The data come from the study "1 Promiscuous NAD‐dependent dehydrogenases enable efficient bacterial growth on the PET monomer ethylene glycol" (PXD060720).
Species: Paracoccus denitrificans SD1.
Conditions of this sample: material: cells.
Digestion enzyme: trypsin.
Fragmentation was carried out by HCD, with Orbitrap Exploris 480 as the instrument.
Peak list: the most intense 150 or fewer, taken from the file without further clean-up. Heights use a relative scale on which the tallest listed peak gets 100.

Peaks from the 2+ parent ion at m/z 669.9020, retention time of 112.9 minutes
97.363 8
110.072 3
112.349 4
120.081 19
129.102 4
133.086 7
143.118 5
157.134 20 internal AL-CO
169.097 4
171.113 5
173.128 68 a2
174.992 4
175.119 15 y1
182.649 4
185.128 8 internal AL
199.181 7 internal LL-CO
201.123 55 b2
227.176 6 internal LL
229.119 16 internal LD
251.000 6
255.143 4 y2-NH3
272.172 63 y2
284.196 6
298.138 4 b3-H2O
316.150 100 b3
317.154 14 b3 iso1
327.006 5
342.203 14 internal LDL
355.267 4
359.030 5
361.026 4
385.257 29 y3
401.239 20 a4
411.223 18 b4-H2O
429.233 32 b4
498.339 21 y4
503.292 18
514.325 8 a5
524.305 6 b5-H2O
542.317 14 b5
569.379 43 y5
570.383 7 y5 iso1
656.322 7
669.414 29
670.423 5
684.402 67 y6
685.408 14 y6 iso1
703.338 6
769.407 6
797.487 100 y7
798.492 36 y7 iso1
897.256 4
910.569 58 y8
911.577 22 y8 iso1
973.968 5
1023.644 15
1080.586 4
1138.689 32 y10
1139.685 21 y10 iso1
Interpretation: SLDLLLDALIPR
ID confidence: confident, 99%
Calculated monoisotopic mass: 1337.7919 Da
Error: -1.8 ppm
Bonds covered: 10 of 11
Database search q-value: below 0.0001
From protein: Luciferase-like domain-containing protein (Pden_3526, A1B7V2)
Measured neutral mass: 1337.789 Da